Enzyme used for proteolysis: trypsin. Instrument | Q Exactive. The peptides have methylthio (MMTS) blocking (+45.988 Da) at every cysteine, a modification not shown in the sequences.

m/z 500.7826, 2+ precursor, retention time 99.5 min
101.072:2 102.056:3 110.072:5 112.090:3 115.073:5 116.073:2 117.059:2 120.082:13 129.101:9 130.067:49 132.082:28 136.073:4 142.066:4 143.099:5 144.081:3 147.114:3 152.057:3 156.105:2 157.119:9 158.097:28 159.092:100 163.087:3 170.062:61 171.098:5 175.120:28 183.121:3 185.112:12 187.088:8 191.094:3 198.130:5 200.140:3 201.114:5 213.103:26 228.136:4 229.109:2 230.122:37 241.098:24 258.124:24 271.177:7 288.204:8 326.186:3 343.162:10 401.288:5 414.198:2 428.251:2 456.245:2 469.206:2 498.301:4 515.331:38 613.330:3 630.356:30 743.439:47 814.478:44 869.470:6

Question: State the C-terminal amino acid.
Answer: Arginine, written R.

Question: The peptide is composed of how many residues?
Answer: Its length is 8 residues.

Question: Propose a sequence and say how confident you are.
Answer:
  WAIDNILR (99%)

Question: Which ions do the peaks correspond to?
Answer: y1 (175.12) | y2 (288.20) | y3 (401.29) | y4 (515.33) | y5 (630.36) | y6 (743.44) | y7 (814.48) | b2 (258.12) | y2-NH3 (271.18) | y4-NH3 (498.30) | y5-NH3 (613.33) | NI-CO internal (200.14) | NI internal (228.14) | IDN internal (343.16) | AIDN internal (414.20) | IDNI internal (456.25) | Imm-W (159.09)